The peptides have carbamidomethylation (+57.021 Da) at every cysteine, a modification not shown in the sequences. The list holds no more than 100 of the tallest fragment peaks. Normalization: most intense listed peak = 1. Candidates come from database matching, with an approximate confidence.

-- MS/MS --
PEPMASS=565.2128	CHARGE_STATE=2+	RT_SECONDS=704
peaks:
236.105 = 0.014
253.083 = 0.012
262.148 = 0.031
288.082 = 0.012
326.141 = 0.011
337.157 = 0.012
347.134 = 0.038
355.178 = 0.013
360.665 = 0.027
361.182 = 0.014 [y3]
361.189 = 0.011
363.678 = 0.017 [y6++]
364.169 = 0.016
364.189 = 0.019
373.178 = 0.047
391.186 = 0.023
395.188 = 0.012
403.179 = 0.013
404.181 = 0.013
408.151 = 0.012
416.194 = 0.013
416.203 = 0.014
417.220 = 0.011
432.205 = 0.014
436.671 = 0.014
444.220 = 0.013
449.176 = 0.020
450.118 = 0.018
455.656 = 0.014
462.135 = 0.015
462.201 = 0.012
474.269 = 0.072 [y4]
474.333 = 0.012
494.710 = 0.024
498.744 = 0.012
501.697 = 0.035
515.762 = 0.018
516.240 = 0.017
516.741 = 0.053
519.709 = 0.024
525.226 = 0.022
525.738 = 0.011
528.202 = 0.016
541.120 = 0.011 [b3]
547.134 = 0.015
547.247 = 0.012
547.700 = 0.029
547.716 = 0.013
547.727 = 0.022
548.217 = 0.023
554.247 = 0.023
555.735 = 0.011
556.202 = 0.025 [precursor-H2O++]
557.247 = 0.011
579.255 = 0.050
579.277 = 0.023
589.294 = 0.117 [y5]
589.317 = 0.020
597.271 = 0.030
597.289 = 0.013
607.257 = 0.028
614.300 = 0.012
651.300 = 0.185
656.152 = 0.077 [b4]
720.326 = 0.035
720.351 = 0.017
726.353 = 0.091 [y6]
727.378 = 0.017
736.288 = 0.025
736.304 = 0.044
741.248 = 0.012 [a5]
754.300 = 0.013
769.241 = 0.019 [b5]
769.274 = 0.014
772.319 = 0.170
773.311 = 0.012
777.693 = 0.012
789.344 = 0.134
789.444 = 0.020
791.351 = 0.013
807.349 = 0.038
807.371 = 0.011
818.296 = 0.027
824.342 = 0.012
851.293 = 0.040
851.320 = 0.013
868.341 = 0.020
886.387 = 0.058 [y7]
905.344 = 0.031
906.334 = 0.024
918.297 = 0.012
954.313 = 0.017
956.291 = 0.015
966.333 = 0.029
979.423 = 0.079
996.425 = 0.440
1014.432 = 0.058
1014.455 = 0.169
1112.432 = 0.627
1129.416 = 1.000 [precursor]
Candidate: Y(ph)CHDLGER
How sure: 0.90
Modified residues: phosphorylation on Y1
Molecular formula: C43H65N14O18PS
Precursor error: +4.5 ppm
Matched intensity: 31%
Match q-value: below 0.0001
Protein's organism: Homo sapiens
Observed mass: 1128.411 Da

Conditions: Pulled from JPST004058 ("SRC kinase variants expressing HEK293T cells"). organism=Homo sapiens. Proteins were cut into peptides with trypsin.